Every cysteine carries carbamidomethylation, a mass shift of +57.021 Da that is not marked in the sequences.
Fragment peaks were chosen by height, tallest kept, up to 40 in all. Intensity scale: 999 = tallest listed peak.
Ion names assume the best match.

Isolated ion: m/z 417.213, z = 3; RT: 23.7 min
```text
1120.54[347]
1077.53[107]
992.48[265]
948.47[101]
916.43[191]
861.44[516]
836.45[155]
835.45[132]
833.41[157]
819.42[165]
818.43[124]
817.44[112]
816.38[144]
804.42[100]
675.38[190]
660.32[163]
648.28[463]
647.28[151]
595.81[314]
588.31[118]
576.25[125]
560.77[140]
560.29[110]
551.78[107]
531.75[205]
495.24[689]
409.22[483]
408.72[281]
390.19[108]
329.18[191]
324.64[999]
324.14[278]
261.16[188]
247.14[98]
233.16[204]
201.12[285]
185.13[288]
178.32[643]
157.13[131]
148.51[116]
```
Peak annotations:
ion	m/z
y9++	495.24
y10++ +L	551.78
z3 +MQK	390.19
z5 +EG	576.25
z8 +KPD	916.43
b2 +FL	261.16
c6	675.38
c7 +E	804.42
c8 +G	861.44
c9 +M	992.48
c10 +Q	1120.54
c10++	560.77
a2	233.16
Candidate sequences: {"FLGKPDEGMQK": "50%", "FIGKPDEGMQK": "50%"}
Neutral mass: 1248.617 Da

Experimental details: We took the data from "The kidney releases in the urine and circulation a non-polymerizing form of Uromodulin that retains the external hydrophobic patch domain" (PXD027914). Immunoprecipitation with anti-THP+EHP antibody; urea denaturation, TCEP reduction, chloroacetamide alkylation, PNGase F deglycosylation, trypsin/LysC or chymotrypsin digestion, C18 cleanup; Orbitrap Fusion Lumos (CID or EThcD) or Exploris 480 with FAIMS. The sample: organism: Homo sapiens; method: Orbitrap Fusion Lumos, trypsin digest, EThcD. Enzymatic digestion was performed using trypsin. Tandem mass spectra were obtained by EThcD.